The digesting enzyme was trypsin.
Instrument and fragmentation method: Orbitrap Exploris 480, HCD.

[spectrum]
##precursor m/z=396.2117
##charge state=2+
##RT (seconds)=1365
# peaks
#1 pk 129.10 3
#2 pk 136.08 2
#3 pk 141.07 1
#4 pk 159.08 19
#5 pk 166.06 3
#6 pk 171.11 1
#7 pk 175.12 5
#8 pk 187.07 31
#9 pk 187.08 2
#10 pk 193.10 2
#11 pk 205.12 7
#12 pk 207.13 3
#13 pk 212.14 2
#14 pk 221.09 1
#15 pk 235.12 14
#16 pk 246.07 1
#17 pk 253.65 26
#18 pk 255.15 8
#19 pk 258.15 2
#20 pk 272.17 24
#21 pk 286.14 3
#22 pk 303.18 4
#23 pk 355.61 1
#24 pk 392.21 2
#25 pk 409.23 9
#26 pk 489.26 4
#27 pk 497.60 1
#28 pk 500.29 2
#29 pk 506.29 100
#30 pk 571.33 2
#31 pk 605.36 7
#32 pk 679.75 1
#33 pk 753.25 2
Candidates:
* DAVPHPR | 99%
Mods: none
Chemical formula: C34H54N12O10
Calculated monoisotopic mass: 790.4086 Da
Precursor error: +0.3 ppm
Share of listed intensity explained: 88%
Cleavages seen: 5 of 6
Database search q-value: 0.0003
Specificity: one end was not made by the enzyme
Explained peaks: 159.08 (a2) | 171.11 (internal AV) | 175.12 (y1) | 187.07 (b2) | 207.13 (internal PH-CO) | 235.12 (internal PH) | 253.65 (y4++) | 255.15 (y2-NH3) | 258.15 (a3) | 272.17 (y2) | 286.14 (b3) | 303.18 (y5++) | 392.21 (y3-NH3) | 409.23 (y3) | 489.26 (y4-NH3) | 506.29 (y4) | 605.36 (y5)